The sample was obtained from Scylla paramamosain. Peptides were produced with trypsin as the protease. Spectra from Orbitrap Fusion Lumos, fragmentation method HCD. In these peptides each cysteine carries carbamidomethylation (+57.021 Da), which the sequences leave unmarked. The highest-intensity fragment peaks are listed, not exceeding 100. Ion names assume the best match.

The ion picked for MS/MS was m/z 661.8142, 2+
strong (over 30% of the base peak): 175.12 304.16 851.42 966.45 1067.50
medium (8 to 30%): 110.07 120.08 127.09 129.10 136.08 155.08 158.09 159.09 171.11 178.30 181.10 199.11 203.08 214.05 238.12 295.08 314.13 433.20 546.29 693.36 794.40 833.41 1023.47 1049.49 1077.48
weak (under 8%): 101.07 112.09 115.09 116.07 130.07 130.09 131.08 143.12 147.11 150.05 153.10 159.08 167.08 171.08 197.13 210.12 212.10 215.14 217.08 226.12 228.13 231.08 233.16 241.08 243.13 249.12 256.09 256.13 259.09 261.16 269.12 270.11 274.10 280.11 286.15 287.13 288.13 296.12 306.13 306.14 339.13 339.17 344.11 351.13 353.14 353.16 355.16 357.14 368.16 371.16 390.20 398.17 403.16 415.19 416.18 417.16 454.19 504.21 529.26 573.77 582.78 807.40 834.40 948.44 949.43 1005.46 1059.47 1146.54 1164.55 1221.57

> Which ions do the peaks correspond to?
| m/z | ion |
|---|---|
| 851.42 | y7 |
| 966.45 | y8 |
| 1067.50 | y9 |
| 175.12 | y1 |
| 304.16 | y2 |
| 693.36 | y5 |
| 171.11 | int(PT-CO) |
| 794.40 | y6 |
| 127.09 | int(GP-CO) |
| 1049.49 | y9-H2O |
| 546.29 | y4 |
| 120.08 | F immonium |
| 155.08 | int(GP) |
| 833.41 | y7-H2O |
| 314.13 | int(PTD) |
| 199.11 | int(PT) |
| 433.20 | y3 |
| 238.12 | b3-H2O |
| 181.10 | int(PT-H2O) |
| 158.09 | y1-NH3 |
| 948.44 | y8-H2O |
| 256.13 | b3 |
| 1164.55 | y10 |
| 296.12 | int(PTD-H2O) |
| 159.08 | b2 |
| 288.13 | int(GTF-H2O) |
| 131.08 | a2 |
| 287.13 | y2-NH3 |
| 371.16 | int(GPTD) |
| 274.10 | int(TDG) |
| 256.09 | int(TDG-H2O) |
| 454.19 | b5-H2O |
| 529.26 | y4-NH3 |
| 339.17 | b4-H2O |
| 233.16 | int(FL-CO) |
| 112.09 | R-NH3 immonium |
| 249.12 | int(TF) |
| 306.14 | int(GTF) |
| 1221.57 | y11 |
| 228.13 | a3 |
| 416.18 | y3-NH3 |
| 949.43 | y8-NH3 |
| 243.13 | int(LE) |
| 217.08 | int(TD) |
| 259.09 | int(EE) |
| 582.78 | y10^2 |
| 1146.54 | y10-H2O |
| 261.16 | int(FL) |
| 215.14 | int(LE-CO) |
| 241.08 | int(EE-H2O) |
| 834.40 | y7-NH3 |
| 286.15 | y2-H2O |
| 415.19 | y3-H2O |
| 390.20 | int(FLE) |
| 573.77 | y10-H2O^2 |

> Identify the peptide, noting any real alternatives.
TGPTDGTFLEER [99%]